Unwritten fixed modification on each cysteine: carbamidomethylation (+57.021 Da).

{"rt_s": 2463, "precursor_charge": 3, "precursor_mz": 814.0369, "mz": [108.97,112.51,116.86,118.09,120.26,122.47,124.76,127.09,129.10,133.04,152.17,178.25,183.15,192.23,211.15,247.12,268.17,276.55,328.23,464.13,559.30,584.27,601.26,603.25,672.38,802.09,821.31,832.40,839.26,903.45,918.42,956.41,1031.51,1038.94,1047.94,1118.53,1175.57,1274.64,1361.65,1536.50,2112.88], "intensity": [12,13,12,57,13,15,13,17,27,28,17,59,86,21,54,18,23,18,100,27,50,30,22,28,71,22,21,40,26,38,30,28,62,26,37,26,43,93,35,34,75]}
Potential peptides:
1) IKDAMICAGASGVSSCMGDSGGPLV [confident]
Mods: only the fixed ones; Formula: C98H166N28O36S4; Matched intensity: 66%; Bond coverage: 12 of 24; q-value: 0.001; Measured neutral mass: 2439.089 Da; Specificity: one end was not made by the enzyme; Stretches of unproven order: I1-M5, G9-A10, S15-D19, S20-G22, P23-L24
Fragment ions: 118.09 [y1], 328.23 [y3], 559.30 [b5], 672.38 [b6], 832.40 [b7], 903.45 [b8], 1031.51 [b10], 1118.53 [b11], 1175.57 [b12], 1274.64 [b13], 1361.65 [b14], 956.41 [b19++], 2112.88 [b22], 1047.94 [b22-H2O++], 183.15 [int(PL-CO)], 211.15 [int(PL)], 268.17 [int(GPL)], 464.13 [int(CMGD)], 133.04 [immonium C(cam)]

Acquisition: Digestion: trypsin. Fragmentation mode: HCD.